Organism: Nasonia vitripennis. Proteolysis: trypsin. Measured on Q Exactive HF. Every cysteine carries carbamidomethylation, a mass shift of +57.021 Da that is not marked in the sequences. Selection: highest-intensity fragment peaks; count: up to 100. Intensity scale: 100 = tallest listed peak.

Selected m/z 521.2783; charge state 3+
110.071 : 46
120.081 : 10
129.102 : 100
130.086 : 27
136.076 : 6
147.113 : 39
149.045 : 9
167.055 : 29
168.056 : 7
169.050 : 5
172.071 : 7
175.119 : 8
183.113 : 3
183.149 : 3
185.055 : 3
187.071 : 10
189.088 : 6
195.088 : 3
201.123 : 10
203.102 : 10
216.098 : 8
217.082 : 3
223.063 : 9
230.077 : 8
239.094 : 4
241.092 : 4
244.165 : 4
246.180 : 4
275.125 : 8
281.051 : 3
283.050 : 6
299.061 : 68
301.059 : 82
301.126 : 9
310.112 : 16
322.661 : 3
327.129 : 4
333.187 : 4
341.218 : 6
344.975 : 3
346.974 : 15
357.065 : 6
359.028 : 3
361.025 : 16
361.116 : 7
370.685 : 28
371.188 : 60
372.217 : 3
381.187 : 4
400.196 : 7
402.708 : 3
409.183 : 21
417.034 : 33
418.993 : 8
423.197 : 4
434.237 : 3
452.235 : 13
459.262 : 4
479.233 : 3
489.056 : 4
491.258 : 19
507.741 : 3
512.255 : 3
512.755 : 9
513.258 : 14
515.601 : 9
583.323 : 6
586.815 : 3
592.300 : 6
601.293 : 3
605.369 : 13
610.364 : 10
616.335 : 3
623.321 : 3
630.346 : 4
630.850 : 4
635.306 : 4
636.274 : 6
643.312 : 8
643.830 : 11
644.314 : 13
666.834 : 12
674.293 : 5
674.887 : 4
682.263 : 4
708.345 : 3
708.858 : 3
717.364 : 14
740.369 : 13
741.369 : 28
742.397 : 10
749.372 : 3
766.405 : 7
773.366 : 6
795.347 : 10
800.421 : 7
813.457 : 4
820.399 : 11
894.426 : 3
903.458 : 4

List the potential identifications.
KFCAEIAHGVSSKK
Chance of being right: 0.99
Next best: none close

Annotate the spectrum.
110.071 imm. H, 120.081 imm. F, 129.102 y1-H2O, 130.086 y1-NH3, 147.113 y1, 479.233 b8++, 507.741 b9++, 515.601 parent-NH3+++, 605.369 y6, 635.306 b12-H2O++, 636.274 b5, 643.830 y12++, 644.314 b12++, 708.345 b13++, 708.858 y13-NH3++, 717.364 y13++, 749.372 b6, 813.457 y8, 820.399 b7
Apparently also in the isolation window: YHVVEDNNTGTTGR (3+, m/z 521.58): 175.119 y1, 333.187 y3, 400.196 b3, 434.237 y4, 491.258 y5